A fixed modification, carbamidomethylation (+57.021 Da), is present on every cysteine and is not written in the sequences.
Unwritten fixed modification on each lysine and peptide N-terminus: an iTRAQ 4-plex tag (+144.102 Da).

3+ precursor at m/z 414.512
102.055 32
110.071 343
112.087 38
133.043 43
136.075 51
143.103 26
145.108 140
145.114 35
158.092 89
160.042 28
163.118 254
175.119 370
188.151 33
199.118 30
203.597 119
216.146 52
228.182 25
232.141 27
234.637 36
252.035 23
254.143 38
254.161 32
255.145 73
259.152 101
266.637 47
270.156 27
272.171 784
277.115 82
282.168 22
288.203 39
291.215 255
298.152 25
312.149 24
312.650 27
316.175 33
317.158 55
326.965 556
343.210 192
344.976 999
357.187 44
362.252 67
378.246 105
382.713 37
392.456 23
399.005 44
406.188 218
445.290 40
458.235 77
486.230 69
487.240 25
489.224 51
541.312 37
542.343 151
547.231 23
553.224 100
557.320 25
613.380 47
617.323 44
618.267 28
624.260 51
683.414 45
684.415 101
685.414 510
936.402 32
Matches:
1. NM(ox)M(ox)AACDPR (confidence 99%)
Mods: oxidation on M2 and oxidation on M3 | Intensity explained: 30% | Backbone bonds with an ion: 7 of 8 | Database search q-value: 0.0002 | Neutral mass: 1240.514 Da
Fragment matches:
m/z 175.119: y1 +R
m/z 272.171: y2 +P
m/z 547.231: y4 +CD
m/z 618.267: y5 +A
m/z 259.152: b1 +N
m/z 406.188: b2 +M(ox)
m/z 553.224: b3 +M(ox)
m/z 624.260: b4 +A
m/z 158.092: y1-NH3
m/z 254.161: y2-H2O
m/z 255.145: y2-NH3
m/z 489.224: b3-CH4SO
m/z 112.087: R-NH3 immonium
m/z 133.043: C(cam) immonium
m/z 145.108: cleaved tag

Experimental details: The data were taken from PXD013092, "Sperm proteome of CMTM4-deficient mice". The sample derives from Mus musculus. Conditions of this sample: material: sperm; itraq mix: Cmtm4 knockout and wild type. Protease: trypsin. Measurements were performed with Q Exactive as the instrument.